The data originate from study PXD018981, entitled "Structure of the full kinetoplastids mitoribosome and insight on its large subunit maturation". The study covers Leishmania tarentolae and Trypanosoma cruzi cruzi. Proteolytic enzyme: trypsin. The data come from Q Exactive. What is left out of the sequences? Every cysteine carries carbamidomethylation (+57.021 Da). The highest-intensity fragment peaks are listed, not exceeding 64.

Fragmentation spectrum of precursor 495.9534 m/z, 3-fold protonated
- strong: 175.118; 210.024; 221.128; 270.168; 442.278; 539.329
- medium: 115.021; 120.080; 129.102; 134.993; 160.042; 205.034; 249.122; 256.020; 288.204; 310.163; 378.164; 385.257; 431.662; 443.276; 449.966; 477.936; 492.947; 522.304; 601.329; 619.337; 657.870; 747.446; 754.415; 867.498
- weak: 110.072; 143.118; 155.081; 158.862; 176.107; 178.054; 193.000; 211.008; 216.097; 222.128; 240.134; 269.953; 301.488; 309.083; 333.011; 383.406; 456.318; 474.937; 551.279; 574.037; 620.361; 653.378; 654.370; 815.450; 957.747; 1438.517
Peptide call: TFEKLITNPGPLR (prob. 99%)
Modified residues: none | Theoretical neutral mass: 1484.8351 Da | Explained intensity: 57% | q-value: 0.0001 | Observed mass: 1484.838 Da | Stretches of unproven order: T1-F2, K4-L5
Assignments: 175.12 (y1) | 288.20 (y2) | 385.26 (y3) | 442.28 (y4) | 539.33 (y5) | 270.17 (y5++) | 653.38 (y6) | 754.42 (y7) | 867.50 (y8) | 249.12 (b2) | 378.16 (b3) | 619.34 (b5) | 522.30 (y5-NH3) | 601.33 (b5-H2O) | 815.45 (b7-H2O) | 221.13 (a2) | 155.08 (internal PG) | 216.10 (internal TN) | 456.32 (internal KLIT) | 120.08 (imm(F))